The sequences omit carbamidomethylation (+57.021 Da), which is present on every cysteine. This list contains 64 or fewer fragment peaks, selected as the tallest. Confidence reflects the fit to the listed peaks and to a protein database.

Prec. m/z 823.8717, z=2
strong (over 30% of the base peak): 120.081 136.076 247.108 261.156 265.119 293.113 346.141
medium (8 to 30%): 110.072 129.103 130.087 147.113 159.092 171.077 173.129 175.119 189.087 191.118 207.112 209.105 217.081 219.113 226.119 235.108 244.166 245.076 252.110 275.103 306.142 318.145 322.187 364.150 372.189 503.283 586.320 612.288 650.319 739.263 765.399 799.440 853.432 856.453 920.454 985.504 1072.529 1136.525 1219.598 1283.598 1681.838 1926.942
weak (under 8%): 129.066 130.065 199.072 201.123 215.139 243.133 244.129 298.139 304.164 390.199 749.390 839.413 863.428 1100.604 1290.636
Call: EYAFSEGNVM(+15.99)LENK
Reliability: near certain
Alternatives: none
PTMs: oxidation on M10
Formula: C71H107N17O26S
Error: -0.3 ppm
Share of listed intensity explained: 72%
Bond coverage: 11 of 13
Observed mass: 1645.729 Da
Ions assigned: y1 +K (147.113), y2 +N (261.156), y3 +E (390.199), y4 +L (503.283), y5 +M(+15.99) (650.319), y6 +V (749.390), y7 +N (863.428), y8 +G (920.454), y10 +SE (1136.525), y11 +F (1283.598), b2 +EY (293.113), b3 +A (364.150), y1-H2O (129.103), y1-NH3 (130.087), y2-NH3 (244.129), y3-H2O (372.189), y5-CH4SO (586.320), y8-CH4SO (856.453), y10-CH4SO (1072.529), y11-CH4SO (1219.598), y12-CH4SO (1290.636), b2-H2O (275.103), b3-H2O (346.141), a2 (265.119), internal SE-CO (189.087), internal AF-CO (191.118), internal SE-H2O (199.072), internal YA-CO (207.112), internal LE-CO (215.139), internal SE (217.081), internal AF (219.113), internal YA (235.108), internal LE (243.133), imm. F (120.081), imm. Y (136.076)

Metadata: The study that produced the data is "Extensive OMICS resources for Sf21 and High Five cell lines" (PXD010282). Organisms in this study: Spodoptera frugiperda and Trichoplusia ni. Conditions of this sample: strain: Sf21; material: cells; extract: tryptic peptides, high pH reversed-phase prefractionated; method: MaxQuant Andromeda peak list, HCD FTMS. Digestion: trypsin. Fragment m/z values are singly charged equivalents where a charge could be assigned, and as recorded otherwise.